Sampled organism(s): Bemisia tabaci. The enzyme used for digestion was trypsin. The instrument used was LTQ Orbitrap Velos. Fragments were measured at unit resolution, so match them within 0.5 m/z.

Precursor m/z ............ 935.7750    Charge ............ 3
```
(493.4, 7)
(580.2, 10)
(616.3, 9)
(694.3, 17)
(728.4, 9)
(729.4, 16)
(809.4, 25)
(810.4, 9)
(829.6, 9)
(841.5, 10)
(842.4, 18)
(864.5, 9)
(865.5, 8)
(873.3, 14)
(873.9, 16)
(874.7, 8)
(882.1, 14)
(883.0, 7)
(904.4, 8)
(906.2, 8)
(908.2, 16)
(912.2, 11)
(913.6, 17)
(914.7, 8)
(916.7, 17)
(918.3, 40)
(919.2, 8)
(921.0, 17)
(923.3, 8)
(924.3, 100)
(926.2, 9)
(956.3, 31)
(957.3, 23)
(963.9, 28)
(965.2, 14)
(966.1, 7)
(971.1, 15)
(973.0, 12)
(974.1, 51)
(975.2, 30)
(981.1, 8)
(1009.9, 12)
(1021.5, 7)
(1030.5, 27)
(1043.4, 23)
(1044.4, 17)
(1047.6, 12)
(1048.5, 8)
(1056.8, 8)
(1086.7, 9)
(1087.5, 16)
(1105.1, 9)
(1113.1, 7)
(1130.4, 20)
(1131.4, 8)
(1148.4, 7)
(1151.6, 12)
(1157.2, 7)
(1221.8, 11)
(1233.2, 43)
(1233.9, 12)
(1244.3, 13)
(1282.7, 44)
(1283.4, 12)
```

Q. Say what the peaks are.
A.
493.4,y5
580.2,y6
694.3,y7
809.4,y8
956.3,y9
1043.4,y10
1130.4,y11
1244.3,y12
873.9,y16^2
974.1,y18^2
1030.5,y19^2
1151.6,y21^2
1233.2,y22^2
1282.7,y23^2
882.1,b15^2
1056.8,b18^2
1157.2,b20^2
1021.5,y19-H2O^2
616.3,b5-NH3
728.4,b6-H2O
729.4,b6-NH3
841.5,b7-H2O
842.4,b7-NH3
829.6,b14-H2O^2
1047.6,b18-H2O^2
810.4,y8 iso1
957.3,y9 iso1
1044.4,y10 iso1
1131.4,y11 iso1

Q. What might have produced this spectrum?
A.
* QLVYELIAEKDMQNSSFDNSFGGGR [secure]

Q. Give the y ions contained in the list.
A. y5, y6, y7, y8, y9, y10, y11, y12, y16, y18, y19, y21, y22 and y23.

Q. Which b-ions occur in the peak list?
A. b15, b18 and b20.

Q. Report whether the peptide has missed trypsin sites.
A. 1, located after K10.